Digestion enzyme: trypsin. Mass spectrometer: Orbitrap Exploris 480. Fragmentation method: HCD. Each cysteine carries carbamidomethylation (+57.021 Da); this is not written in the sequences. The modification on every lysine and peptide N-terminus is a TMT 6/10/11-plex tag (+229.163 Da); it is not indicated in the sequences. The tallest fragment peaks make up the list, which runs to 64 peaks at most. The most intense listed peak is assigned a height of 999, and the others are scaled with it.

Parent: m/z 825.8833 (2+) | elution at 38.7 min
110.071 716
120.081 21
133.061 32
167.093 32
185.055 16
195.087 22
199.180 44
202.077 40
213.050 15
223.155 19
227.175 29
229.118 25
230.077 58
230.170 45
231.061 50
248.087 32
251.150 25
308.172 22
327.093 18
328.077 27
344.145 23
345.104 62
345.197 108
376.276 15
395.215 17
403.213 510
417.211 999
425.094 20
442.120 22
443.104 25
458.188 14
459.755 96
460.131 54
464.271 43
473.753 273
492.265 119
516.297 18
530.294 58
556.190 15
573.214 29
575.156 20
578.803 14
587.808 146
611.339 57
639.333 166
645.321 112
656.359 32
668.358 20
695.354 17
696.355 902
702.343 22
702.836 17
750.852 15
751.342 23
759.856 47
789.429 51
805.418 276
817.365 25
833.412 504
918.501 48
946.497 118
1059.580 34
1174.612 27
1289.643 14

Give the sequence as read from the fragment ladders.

The neutral mass is 1649.752 Da for the 2+ precursor at m/z 825.8833.

With a proton (1.007) as the starting point, the b ladder from the N-terminus reads:
b1 345.197: +344.190 = D with the terminal +229.16
b2 492.265: +147.068 = F
b3 639.333: +147.068 = F
b4 696.355: +57.022 = G
b5 833.412: +137.057 = H
b6 946.497: +113.085 = L/I
b7 1059.580: +113.083 = L/I
b8 1174.612: +115.032 = D
b9 1289.643: +115.031 = D
Delta mass, final b ion to full peptide (MH+ minus water): 343.11 = residues left unassigned

Reading, N- to C-terminus: DFFGHLLDD{343.11} (unresolved stretches are given as masses). Each L may be isoleucine.

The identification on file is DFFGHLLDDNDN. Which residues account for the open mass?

343.11 Da is NDN, whose residues add up to 343.113.
The peptide's calculated mass is 1649.752 Da.

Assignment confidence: 99%
Labelled peaks: 110.071 is imm(H); 120.081 is imm(F); 133.061 is y1; 167.093 is int(GH-CO); 195.087 is int(GH); 199.180 is int(LL-CO); 223.155 is int(HL-CO); 227.175 is int(LL); 229.118 is int(LD); 230.077 is y2-H2O; 230.170 is intact tag; 231.061 is y2-NH3; 248.087 is y2; 251.150 is int(HL); 308.172 is int(GHL); 344.145 is int(LDD); 345.104 is y3-NH3; 345.197 is b1; 458.188 is int(LDDN); 460.131 is y4-NH3; 464.271 is a2; 473.753 is b6++; 492.265 is b2; 530.294 is b7++; 575.156 is y5-NH3; 578.803 is b8-H2O++; 587.808 is b8++; 611.339 is a3; 639.333 is b3; 645.321 is b9++; 668.358 is a4; 696.355 is b4; 702.343 is b10++; 750.852 is b11-H2O++; 751.342 is b11-NH3++; 759.856 is b11++; 805.418 is a5; 817.365 is precursor-NH3++; 833.412 is b5; 918.501 is a6; 946.497 is b6; 1059.580 is b7; 1174.612 is b8; 1289.643 is b9